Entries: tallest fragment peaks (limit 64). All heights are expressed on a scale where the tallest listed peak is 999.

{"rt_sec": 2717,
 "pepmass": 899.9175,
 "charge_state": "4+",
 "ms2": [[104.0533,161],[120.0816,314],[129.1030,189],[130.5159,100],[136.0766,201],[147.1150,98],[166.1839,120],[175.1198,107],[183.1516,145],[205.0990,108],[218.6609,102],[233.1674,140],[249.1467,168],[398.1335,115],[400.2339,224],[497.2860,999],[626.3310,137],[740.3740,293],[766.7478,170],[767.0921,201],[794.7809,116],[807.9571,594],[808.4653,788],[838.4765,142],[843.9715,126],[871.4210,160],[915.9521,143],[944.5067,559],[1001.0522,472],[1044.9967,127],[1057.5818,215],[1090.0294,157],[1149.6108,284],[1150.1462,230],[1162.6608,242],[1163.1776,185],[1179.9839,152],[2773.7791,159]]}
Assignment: EGNDLWNEMKESGVIDKMSMVFGQMNEPPGAR
Probability: 60%
Precursor neutral mass: 3595.641 Da
Marked peaks: immonium M (104.0533); immonium F (120.0816); y1 (175.1198); y5^2 (249.1467); b4-H2O (398.1335); y4 (400.2339); y5 (497.2860); y6 (626.3310); y7 (740.3740); y8 (871.4210)

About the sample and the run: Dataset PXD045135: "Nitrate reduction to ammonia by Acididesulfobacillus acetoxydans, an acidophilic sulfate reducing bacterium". The specimen is from Acididesulfobacillus acetoxydans. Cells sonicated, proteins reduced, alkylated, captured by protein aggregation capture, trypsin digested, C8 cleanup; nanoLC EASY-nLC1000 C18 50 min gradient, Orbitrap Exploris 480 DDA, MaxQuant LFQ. The sample: strain: DSM 29876; material: cells; medium: anoxic basal medium with glycerol and yeast extract; time: mid-exponential phase; treatment: sulfate as electron acceptor (20 mM sulfate). Proteins were digested with trypsin. Fragmentation was carried out by HCD, with Orbitrap Exploris 480 as the instrument.